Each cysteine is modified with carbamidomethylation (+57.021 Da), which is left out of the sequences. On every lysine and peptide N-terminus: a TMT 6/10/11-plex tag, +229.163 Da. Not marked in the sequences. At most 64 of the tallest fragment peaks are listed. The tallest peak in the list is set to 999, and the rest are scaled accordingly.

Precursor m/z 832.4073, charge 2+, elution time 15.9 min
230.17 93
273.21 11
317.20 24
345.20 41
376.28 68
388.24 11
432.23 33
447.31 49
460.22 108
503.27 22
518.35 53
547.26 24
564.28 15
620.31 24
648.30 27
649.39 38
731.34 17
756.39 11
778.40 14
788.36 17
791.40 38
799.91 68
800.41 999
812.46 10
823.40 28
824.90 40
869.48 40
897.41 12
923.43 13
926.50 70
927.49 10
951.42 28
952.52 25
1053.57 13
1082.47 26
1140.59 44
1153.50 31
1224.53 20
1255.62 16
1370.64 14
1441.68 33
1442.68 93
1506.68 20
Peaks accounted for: 376.28 y1 +K; 447.31 y2 +A; 518.35 y3 +A; 649.39 y4 +M; 812.46 y5 +Y; 869.48 y6 +G; 345.20 b1 +D; 460.22 b2 +N[+0.9840]; 547.26 b3 +S; 648.30 b4 +T; 1053.57 y8-CH4SO; 1140.59 y9-CH4SO; 1255.62 y10-CH4SO; 731.34 b5-CH4SO; 788.36 b6-CH4SO; 951.42 b7-CH4SO; 1082.47 b8-CH4SO; 1153.50 b9-CH4SO; 1224.53 b10-CH4SO; 317.20 a1; 432.23 a2; 620.31 a4; 800.41 precursor-CH4SO++; 823.40 precursor-H2O++; 230.17 cleaved tag
Top hit: DN[+0.9840]STM[+15.9949]GYMAAK (almost certain)
Theoretical neutral mass: 1662.7999 Da; Backbone bonds with an ion: 10 of 10; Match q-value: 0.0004; Protein: Heat shock protein HSP 90-alpha (HSP90AA1, P11501); Location: 617-627; Species: Gallus gallus; Precursor neutral mass: 1662.800 Da

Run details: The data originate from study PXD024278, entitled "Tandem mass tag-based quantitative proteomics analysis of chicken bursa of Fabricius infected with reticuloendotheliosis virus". Taxonomy: Gallus gallus. Sample details: strain: specific-pathogen-free chicken; material: bursa of Fabricius; fraction: 8. The protease used was trypsin. Acquisition details: instrument Q Exactive Plus, fragmentation HCD.